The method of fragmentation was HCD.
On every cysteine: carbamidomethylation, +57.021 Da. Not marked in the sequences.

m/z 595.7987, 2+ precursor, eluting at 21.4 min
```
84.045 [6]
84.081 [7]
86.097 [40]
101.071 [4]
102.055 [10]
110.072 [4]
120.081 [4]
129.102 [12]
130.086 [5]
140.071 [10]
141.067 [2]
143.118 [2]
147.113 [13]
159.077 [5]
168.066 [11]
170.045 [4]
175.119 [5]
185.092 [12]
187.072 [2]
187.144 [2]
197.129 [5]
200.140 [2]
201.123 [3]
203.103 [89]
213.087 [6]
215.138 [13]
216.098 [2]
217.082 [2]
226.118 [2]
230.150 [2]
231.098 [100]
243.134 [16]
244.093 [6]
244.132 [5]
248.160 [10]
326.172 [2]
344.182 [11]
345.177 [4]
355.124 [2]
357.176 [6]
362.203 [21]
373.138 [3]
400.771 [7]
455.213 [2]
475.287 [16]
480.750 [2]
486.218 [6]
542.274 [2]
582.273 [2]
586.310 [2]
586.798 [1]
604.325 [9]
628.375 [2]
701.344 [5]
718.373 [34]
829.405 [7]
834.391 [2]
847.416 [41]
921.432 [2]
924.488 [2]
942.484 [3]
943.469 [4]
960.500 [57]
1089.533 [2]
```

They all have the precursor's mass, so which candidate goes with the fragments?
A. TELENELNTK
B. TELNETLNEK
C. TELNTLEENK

The answer is TELENELNTK, option A. Count of matched b and y ions: 12 for A, 8 for B and 7 for C.

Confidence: confident
Labelled peaks: 147.11: y(1) +K; 248.16: y(2) +T; 362.20: y(3) +N; 475.29: y(4) +L; 604.33: y(5) +E; 718.37: y(6) +N; 847.42: y(7) +E; 960.50: y(8) +L; 480.75: y(8)++; 1089.53: y(9) +E; 231.10: b(2) +TE; 344.18: b(3) +L; 129.10: y(1)-H2O; 130.09: y(1)-NH3; 230.15: y(2)-H2O; 345.18: y(3)-NH3; 701.34: y(6)-NH3; 942.48: y(8)-H2O; 943.47: y(8)-NH3; 213.09: b(2)-H2O; 326.17: b(3)-H2O; 455.21: b(4)-H2O; 203.10: a(2); 586.80: parent-H2O++; 215.14: internal-EL-CO; 216.10: internal-NT; 243.13: internal-EL; 244.09: internal-EN; 355.12: internal-ENE-H2O; 357.18: internal-LEN; 373.14: internal-ENE; 486.22: internal-ELEN; 84.05: Imm-E-H2O; 84.08: Imm-K-NH3; 86.10: Imm-L/I; 102.06: Imm-E